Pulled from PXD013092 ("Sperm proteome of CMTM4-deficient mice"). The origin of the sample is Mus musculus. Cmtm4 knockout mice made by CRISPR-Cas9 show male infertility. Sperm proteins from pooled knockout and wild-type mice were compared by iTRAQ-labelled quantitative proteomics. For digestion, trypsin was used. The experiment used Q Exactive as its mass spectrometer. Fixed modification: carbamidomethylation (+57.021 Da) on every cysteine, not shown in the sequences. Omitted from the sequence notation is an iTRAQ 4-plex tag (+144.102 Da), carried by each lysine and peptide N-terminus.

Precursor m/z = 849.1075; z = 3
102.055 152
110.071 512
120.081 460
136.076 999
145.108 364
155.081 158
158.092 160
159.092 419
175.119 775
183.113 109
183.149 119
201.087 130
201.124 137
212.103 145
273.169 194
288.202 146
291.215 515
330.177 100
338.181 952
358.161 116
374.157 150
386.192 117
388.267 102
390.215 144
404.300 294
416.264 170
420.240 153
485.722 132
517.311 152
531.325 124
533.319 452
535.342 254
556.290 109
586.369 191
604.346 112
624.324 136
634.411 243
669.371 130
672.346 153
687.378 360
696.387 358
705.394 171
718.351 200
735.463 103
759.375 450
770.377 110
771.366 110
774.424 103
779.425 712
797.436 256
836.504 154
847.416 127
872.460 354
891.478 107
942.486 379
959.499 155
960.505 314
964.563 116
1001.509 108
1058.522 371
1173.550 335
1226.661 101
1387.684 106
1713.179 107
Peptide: LSATSTWLEDEGFGATTVMLK
How sure: secure, 99%
Also possible: none
PTMs: only the fixed ones | Elemental formula: C108[13C]6H181N25[15N]2O36S | Monoisotopic mass: 2544.3025 Da | Share of listed intensity explained: 25% | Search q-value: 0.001 | Precursor neutral mass: 2544.301 Da | Order taken from the database: L1-A3, L8-F13, G14-A15
Labelled peaks: y1 291.215 | imm(F) 120.081 | imm(W) 159.092 | b6-18 687.378 | y2 404.300 | y3 535.342 | y4 634.411 | b6 705.394 | b3 416.264 | y6 836.504 | b4 517.311 | imm(E) 102.055 | internal LED 358.161 | y8 964.563 | b5 604.346 | b7 891.478 | y5 735.463 | a3 388.267